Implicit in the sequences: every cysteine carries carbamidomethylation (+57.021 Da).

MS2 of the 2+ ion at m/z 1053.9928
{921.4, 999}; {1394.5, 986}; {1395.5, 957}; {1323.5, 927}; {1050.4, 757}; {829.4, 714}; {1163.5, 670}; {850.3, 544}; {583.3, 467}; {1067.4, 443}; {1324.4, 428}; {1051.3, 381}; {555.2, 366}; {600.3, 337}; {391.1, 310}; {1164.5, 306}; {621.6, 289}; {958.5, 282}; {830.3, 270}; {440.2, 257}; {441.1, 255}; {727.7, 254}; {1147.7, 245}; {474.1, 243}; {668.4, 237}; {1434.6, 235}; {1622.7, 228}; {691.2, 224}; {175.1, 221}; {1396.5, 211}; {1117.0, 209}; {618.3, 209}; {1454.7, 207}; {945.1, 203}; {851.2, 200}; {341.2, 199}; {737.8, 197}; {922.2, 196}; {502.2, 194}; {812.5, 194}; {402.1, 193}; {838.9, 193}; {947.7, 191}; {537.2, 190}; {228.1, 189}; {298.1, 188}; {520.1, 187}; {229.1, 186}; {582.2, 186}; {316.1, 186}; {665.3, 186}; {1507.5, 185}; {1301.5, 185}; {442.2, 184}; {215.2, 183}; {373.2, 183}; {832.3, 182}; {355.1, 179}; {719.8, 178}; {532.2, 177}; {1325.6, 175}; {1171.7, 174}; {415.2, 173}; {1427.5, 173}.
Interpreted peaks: 175.1 [y1 +R]; 391.1 [y3 +SE]; 520.1 [y4 +E]; 850.3 [y7 +CGI]; 921.4 [y8 +A]; 1050.4 [y9 +E]; 1163.5 [y10 +L]; 1323.5 [y11 +C]; 1394.5 [y12 +A]; 1507.5 [y13 +I]; 215.2 [b2 +VD]; 415.2 [b4 +LS]; 600.3 [b6 +AN]; 373.2 [y3-18]; 502.2 [y4-18]; 832.3 [y7-18]; 582.2 [b6-18]; 583.3 [b6-17]; 851.2 [y7 13C]; 922.2 [y8 13C]; 1051.3 [y9 13C]; 1164.5 [y10 13C]; 1324.4 [y11 13C]; 1395.5 [y12 13C]
Best match: VDLSANIACLEACGIESER
Estimated confidence: confident
Chemical formula: C85H143N25O33S2
Precursor error: -0.5 ppm
Backbone bonds with an ion: 12 of 18
From protein: Uncharacterized protein (Tery_1943, Q113X7)
Taxon: Trichodesmium erythraeum
Neutral mass: 2105.971 Da

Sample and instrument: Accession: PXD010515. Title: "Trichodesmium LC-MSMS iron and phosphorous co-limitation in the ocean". Sample source (organism): Trichodesmium erythraeum IMS101. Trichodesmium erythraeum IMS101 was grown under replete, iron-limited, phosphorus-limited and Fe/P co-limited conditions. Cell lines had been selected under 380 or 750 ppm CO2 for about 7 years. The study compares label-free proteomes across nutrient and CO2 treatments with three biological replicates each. The sample: strain: IMS101. Protein digestion was performed with trypsin. The measurements were made on Orbitrap Fusion. The fragment scans are low resolution (about ±0.5 m/z).